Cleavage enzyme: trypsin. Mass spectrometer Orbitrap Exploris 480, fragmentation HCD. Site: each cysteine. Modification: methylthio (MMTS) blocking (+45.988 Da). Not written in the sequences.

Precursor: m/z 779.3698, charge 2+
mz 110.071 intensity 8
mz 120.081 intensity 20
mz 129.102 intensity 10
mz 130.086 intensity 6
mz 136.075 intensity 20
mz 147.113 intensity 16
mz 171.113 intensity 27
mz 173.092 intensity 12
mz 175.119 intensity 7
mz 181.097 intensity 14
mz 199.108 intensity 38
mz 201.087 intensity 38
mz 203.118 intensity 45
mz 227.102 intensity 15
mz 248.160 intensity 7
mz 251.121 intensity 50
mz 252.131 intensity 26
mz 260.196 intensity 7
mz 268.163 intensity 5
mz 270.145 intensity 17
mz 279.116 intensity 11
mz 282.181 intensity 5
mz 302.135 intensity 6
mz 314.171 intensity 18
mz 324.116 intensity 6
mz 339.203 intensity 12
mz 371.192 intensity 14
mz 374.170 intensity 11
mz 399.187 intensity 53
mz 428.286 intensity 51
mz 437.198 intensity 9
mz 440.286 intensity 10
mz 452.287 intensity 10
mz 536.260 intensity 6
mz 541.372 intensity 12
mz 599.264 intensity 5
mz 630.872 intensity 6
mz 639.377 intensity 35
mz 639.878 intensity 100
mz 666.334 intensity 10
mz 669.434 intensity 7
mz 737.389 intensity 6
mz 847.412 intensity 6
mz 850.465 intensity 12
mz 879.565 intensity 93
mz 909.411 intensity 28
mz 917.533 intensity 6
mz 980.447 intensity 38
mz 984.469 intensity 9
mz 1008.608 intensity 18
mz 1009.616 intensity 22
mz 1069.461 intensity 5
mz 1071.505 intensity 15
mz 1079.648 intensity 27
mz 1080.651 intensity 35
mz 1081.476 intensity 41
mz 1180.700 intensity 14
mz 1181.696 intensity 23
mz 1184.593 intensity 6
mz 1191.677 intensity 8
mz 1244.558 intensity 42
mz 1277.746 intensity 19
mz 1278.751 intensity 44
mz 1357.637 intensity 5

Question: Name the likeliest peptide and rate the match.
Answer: EAIYTAMNQVLCR (confidence 99%)

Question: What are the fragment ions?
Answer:
  136.08 Imm-Y
  173.09 a2
  175.12 y1
  201.09 b2
  314.17 b3
  324.12 y2
  437.20 y3
  909.41 y7
  980.45 y8
  1244.56 y10
  1357.64 y11

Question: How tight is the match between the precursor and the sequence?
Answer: The error is +6.5 ppm relative to the theoretical m/z of 779.3647.

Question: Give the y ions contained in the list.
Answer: y1, y2, y3, y7, y8, y10 and y11.

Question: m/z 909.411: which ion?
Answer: Ion: y7. m/z: 909.411. Corresponds to the last 7 residues (MNQVLCR), charge 1+.